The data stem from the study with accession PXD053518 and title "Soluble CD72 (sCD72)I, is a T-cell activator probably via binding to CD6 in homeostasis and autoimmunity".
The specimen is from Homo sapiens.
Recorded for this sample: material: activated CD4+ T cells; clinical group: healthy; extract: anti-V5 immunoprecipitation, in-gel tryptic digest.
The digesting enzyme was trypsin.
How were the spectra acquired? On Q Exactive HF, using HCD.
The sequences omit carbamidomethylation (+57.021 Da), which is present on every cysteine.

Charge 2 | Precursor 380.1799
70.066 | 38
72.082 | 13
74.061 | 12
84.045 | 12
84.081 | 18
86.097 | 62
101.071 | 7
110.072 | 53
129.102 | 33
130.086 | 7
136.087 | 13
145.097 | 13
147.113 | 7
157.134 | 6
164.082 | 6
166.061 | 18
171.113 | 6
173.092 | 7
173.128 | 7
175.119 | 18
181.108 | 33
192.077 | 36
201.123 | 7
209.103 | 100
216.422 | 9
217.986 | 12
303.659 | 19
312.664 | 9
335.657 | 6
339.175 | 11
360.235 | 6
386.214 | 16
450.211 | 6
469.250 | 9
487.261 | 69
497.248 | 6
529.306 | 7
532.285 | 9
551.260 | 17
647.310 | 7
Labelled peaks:
- 74.061: imm(T)
- 110.072: imm(H)
- 175.119: y1+
- 181.108: a2+
- 209.103: b2+
- 335.657: y6-H2O++
- 386.214: y4-CH4SO+
- 450.211: y4+
- 487.261: y5-CH4SO+
- 551.260: y5+
Interpretation: AHTGM(+15.99)AR
P(correct): 50%
Next best: HATGAM(+15.99)R (prob. 5%); something else (prob. 45%)
More than one peptide fits the precursor and some of the fragments.